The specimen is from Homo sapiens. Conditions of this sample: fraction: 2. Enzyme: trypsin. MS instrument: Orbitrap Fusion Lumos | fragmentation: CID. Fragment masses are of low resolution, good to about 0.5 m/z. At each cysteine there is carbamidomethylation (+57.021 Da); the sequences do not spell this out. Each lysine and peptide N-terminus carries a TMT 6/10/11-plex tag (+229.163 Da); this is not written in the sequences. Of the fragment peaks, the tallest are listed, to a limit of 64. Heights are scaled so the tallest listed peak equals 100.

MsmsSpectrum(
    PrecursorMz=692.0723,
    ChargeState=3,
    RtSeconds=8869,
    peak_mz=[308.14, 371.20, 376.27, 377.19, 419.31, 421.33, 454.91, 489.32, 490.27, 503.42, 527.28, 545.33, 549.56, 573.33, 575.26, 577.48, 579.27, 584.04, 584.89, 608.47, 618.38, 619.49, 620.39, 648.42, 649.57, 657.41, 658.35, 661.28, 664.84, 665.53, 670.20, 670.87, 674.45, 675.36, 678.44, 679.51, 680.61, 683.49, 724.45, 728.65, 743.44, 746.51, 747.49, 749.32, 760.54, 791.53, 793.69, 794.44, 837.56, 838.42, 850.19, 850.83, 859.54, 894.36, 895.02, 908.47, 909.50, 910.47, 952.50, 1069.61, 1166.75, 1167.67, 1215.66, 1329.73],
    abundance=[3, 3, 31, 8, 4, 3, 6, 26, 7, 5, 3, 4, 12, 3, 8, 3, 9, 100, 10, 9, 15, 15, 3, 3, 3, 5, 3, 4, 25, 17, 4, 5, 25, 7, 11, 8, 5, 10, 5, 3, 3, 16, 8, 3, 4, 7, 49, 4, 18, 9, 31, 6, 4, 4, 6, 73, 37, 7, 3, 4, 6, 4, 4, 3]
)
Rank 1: FM(ox)EAIAPPLLQELK - 99%
Modifications: oxidation on M2
Theoretical neutral mass: 2073.1950 Da
Mass error: +0.0 ppm
Protein match: Fatty acid synthase (FASN, P49327)
Species: Homo sapiens
Peptide ends: one end was not made by the enzyme
Ions assigned: 376.27 = y(1), 489.32 = y(2), 490.27 = y(2) 13C, 503.42 = b(7)++, 584.04 = y(8)++, 608.47 = b(9)++, 618.38 = y(3), 664.84 = b(10)++, 724.45 = b(4), 746.51 = y(4), 747.49 = y(4) 13C, 793.69 = b(12)++, 837.56 = b(5), 838.42 = b(5) 13C, 850.19 = b(13)++, 859.54 = y(5), 908.47 = b(6), 909.50 = b(6) 13C, 1069.61 = y(7), 1166.75 = y(8), 1167.67 = y(8) 13C, 1215.66 = b(9)